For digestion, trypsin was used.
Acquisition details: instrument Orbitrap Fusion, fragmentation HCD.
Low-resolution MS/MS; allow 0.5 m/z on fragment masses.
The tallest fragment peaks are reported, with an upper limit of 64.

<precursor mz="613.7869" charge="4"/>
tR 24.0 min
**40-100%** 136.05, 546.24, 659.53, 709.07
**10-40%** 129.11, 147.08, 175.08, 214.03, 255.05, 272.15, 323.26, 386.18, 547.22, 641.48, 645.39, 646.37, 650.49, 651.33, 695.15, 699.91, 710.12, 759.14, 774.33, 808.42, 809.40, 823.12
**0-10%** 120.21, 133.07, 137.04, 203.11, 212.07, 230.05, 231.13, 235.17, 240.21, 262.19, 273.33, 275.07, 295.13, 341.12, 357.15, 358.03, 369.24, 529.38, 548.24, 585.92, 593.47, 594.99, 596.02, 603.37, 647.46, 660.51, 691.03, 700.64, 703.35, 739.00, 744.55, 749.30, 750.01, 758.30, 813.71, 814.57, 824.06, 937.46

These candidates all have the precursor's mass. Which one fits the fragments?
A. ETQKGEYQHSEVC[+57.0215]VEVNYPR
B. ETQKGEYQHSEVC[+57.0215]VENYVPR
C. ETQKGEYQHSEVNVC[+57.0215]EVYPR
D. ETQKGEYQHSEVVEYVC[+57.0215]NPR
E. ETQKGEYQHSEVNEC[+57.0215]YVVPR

(D)
The matched b and y ions number 11 for A, 10 for B, 11 for C, 19 for D and 11 for E.

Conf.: secure
Annotation:
mz,ion
136.05,imm. Y
175.08,y1
203.11,a2
231.13,b2
255.05,y2-NH3
272.15,y2
323.26,y5^2
341.12,b3-H2O
369.24,y3-NH3
386.18,y3
546.24,y4
547.22,y4 iso1
585.92,b10-H2O^2
594.99,b10^2
645.39,y5
646.37,y5 iso1
659.53,b11^2
699.91,b12-H2O^2
709.07,b12^2
749.30,b13-H2O^2
758.30,b13^2
808.42,y6
809.40,y6 iso1
823.12,b14^2
937.46,y7